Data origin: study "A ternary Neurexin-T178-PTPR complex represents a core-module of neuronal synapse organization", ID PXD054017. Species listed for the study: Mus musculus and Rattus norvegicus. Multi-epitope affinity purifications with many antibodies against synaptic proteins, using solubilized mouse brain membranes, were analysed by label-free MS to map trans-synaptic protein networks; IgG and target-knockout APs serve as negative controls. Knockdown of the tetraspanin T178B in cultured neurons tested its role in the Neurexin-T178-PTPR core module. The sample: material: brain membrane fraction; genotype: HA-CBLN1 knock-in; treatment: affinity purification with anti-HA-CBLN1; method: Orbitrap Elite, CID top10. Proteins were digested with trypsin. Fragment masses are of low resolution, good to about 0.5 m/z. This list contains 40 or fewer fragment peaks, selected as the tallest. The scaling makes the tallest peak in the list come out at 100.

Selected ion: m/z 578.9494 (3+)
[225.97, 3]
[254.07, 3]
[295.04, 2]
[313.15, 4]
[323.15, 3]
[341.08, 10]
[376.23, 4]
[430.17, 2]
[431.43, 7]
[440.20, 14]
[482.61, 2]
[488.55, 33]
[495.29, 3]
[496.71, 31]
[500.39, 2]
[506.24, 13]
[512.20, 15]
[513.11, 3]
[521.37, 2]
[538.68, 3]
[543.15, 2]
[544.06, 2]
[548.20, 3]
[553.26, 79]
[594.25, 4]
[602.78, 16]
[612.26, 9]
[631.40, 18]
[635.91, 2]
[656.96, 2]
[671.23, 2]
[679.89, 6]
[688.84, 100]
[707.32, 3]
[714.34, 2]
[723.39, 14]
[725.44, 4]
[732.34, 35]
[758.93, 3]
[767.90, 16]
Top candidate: EAASN(deam)GVLIQM(ox)EKGDR
Conf.: 98%
Close rivals: none found
Elemental formula: C70H119N21O28S
Mass error: +0.6 ppm
Matched intensity: 80%
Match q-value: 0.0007
Peak labels:
ion	m/z
y12(2+)	688.84
y9(2+)	553.26
y13(2+)	732.34
y13(3+)	488.55
y8(2+)	496.71
y11(2+)	631.40
y14(2+)	767.90
y10(2+)	602.78
b14(2+) or y13-18(2+)	723.39
y7(2+)	440.20
b4-18	341.08
b7-18	612.26
y6(2+)	376.23
b8-18	725.44
b3-18	254.07